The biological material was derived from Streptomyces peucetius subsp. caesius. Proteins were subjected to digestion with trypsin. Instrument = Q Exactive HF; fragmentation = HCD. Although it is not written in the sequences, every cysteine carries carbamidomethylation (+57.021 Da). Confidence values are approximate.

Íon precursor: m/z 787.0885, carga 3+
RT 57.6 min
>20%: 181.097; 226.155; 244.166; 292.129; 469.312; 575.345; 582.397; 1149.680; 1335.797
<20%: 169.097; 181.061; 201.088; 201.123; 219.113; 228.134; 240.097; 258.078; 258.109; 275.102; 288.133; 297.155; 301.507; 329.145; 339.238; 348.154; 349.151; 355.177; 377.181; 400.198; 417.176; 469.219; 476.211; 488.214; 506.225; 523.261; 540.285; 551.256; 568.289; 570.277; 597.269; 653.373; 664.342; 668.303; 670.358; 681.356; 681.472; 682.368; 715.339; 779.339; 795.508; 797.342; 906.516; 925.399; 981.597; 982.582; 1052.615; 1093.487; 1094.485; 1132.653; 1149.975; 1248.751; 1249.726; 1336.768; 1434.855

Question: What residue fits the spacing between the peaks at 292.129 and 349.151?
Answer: A difference of 57.022 is observed; it matches glycine (G), residue mass 57.021.

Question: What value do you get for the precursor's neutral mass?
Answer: 2358.244 Da, the result of (m/z minus 1.00728) times 3.

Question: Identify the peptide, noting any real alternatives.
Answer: YQGTFAEQVSVPAWNVLPKPK (secure)

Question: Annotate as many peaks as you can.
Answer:
169.097,internal PA
201.088,internal AE
219.113,internal FA
226.155,y2-H2O
228.134,internal QV
240.097,internal EQ-H2O
244.166,y2
258.109,internal EQ
275.102,b2-NH3
292.129,b2
329.145,internal AEQ
339.238,internal LPK
348.154,internal FAE
349.151,b3
355.177,internal PAW
377.181,internal GTFA
400.198,internal WNV
469.219,internal PAWN
469.312,y4
476.211,internal FAEQ
568.289,internal PAWNV
575.345,y10^2+
582.397,y5
597.269,b5
668.303,b6
681.472,y6
779.339,b7-H2O
795.508,y7
797.342,b7
925.399,b8
981.597,y8
1052.615,y9
1093.487,b10-H2O
1094.485,b10-NH3
1132.653,y10-NH3
1149.680,y10
1248.751,y11
1335.797,y12
1434.855,y13

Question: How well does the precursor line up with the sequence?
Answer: Using the theoretical m/z of 787.0863, one obtains an error of +2.7 ppm.

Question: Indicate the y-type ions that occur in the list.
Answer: y2, y4, y5, y6, y7, y8, y9, y10, y11, y12 and y13.